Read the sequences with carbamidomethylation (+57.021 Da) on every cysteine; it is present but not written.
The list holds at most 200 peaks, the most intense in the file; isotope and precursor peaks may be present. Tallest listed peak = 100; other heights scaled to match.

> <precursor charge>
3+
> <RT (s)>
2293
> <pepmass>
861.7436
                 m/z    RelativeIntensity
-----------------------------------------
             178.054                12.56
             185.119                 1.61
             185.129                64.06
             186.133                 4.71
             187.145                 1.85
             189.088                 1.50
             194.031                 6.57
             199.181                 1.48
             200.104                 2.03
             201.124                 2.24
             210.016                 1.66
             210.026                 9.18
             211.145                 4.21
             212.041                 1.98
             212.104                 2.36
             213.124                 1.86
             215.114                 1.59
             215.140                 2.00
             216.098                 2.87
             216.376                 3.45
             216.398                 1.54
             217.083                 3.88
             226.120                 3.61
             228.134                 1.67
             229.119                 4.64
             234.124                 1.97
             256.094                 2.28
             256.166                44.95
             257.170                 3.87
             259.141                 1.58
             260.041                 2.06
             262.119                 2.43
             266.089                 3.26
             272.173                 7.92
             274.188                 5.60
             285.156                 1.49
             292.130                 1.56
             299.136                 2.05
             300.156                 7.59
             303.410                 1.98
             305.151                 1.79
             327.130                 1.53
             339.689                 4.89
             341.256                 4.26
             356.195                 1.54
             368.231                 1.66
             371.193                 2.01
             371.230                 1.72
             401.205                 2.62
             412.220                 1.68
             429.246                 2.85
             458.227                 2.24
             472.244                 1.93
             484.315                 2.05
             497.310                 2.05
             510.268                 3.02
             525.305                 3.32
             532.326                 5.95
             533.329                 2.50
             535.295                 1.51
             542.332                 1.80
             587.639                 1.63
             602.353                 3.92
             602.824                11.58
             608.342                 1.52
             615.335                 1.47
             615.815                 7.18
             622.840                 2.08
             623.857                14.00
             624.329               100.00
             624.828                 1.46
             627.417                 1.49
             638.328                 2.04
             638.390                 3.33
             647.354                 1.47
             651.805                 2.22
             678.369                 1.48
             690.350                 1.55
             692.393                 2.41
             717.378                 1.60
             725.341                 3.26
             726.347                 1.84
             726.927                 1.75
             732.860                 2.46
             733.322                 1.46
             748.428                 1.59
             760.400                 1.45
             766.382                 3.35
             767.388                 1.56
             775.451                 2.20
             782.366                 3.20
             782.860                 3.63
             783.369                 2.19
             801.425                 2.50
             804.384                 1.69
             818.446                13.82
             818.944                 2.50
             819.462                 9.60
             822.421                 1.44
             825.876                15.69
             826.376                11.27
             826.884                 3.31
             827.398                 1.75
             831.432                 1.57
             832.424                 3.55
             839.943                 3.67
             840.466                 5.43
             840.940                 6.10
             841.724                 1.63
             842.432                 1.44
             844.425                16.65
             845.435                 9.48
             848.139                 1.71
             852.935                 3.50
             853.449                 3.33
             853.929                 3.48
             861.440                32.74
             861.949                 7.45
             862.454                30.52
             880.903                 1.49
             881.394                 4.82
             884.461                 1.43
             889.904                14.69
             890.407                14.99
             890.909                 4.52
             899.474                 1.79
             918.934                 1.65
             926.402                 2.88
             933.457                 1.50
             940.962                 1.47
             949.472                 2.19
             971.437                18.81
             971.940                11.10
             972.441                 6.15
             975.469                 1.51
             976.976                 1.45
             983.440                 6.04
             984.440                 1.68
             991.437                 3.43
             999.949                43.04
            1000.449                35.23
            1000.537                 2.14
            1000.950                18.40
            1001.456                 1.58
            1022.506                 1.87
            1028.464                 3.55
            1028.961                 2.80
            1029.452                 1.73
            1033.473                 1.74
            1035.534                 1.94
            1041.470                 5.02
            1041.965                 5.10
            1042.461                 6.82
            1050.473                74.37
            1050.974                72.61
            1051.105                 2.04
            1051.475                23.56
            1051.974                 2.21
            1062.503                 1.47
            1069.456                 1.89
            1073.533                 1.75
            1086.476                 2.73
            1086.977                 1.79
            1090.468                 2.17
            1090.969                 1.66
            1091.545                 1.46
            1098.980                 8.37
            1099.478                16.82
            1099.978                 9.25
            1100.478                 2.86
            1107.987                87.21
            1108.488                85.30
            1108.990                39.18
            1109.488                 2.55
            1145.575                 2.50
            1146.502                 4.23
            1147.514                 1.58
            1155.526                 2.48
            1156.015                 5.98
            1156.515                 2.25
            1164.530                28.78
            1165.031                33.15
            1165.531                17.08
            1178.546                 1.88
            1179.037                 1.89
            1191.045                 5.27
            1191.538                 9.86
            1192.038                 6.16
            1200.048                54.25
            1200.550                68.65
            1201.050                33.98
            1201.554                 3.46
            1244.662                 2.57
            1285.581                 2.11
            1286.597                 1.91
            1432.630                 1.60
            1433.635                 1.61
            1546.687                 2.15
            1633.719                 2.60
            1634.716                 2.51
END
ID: AIAIDTGYQSNFRYGCQQSFTR
Estimated confidence: near certain, 99%
Modified residues: only the fixed ones
Mass error: +4.5 ppm
Intensity explained: 68%
Protein match: Nitrite oxidoreductase, alpha subunit (nxrA, A0A0S4KRS1)
Measured neutral mass: 2582.209 Da
Order not fixed by the main ion series: A1-I2, G15-C16, S19-R22
Identified fragments: y18^2+ (1107.987); y18^2+ iso1 (1108.488); y17^2+ (1050.473); y17^2+ iso1 (1050.974); y20^2+ iso1 (1200.550); b2 (185.129); y20^2+ (1200.048); b3 (256.166); y16^2+ (999.949); y18^2+ iso2 (1108.990); y16^2+ iso1 (1000.449); y20^2+ iso2 (1201.050); y19^2+ iso1 (1165.031); y19^2+ (1164.530); y17^2+ iso2 (1051.475); y15^2+ (971.437); y16^2+ iso2 (1000.950); y19^2+ iso2 (1165.531); y18-NH3^2+ (1099.478); y13^2+ (825.876); y14^2+ iso1 (890.407); y14^2+ (889.904); y13^2+ iso1 (826.376); y15^2+ iso1 (971.940); y20-NH3^2+ (1191.538); y18-NH3^2+ iso1 (1099.978); y18-H2O^2+ (1098.980); internal AID (300.156); y17-H2O^2+ iso2 (1042.461); y20-NH3^2+ iso1 (1192.038); y15^2+ iso2 (972.441); y8 (983.440); y19-NH3^2+ (1156.015); y20-H2O^2+ (1191.045); y17-H2O^2+ iso1 (1041.965); y17-H2O^2+ (1041.470); y14-NH3^2+ (881.394); b2 iso1 (186.133); internal ID (229.119); y14^2+ iso2 (890.909); y9 (1146.502); internal DT (217.083); b3 iso1 (257.170); y12^2+ iso1 (782.860); b18-H2O^2+ (1028.464); y20^2+ iso3 (1201.554); y16-NH3^2+ (991.437); y6 (766.382); y13^2+ iso2 (826.884); y11^2+ (725.341); y12^2+ (782.366); y4 (510.268); internal QS (216.098); y18-NH3^2+ iso2 (1100.478); b18-H2O^2+ iso1 (1028.961); internal AIDT (401.205); y13-NH3 (1633.719); y18^2+ iso3 (1109.488); y13-NH3 iso1 (1634.716); y19-H2O^2+ (1155.526); internal NF (262.119); y19-NH3^2+ iso1 (1156.515); internal ID-CO (201.124); y10^2+ (651.805); y17^2+ iso3 (1051.974); y12^2+ iso2 (783.369); y12-NH3 (1546.687); y10-NH3 (1285.581); y5 (638.328); internal NF-CO (234.124); y8 iso1 (984.440); y16^2+ iso3 (1001.456); y2-NH3 (259.141); y9 iso1 (1147.514); internal YQ (292.130); y6 iso1 (767.388); internal DT-CO (189.088); y14-H2O^2+ (880.903)

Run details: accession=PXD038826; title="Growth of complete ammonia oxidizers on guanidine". The sample was prepared from Candidatus Nitrospira inopinata. The proteins were cleaved with trypsin. Data were collected with HCD fragmentation on Q Exactive HF.